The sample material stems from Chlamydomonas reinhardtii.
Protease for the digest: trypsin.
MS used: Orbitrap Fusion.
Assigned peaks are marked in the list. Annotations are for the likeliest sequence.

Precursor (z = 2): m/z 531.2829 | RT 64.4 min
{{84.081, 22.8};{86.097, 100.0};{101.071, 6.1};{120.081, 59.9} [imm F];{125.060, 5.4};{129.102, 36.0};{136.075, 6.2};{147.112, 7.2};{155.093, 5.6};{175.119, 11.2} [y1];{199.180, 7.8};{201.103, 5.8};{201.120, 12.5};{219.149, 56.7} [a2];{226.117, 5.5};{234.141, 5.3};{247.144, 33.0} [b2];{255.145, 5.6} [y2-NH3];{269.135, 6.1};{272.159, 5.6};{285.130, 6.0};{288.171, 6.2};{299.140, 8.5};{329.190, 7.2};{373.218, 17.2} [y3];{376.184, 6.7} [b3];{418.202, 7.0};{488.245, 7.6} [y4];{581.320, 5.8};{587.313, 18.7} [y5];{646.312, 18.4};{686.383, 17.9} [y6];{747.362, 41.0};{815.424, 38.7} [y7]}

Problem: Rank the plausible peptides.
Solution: FVEVVDTPR (confidence 99%)

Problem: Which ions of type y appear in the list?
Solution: y1, y3, y4, y5, y6 and y7.

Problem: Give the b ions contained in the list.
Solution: b2 and b3.

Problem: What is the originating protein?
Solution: Ubiquitin-like protease family profile domain-containing protein (CHLRE_01g055050v5, A8JCQ0), residues 182 to 190 (shared; other genes: 1).

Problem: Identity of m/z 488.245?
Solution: The peak at m/z 488.245 is y4: the last 4 residues (DTPR), charge 1+.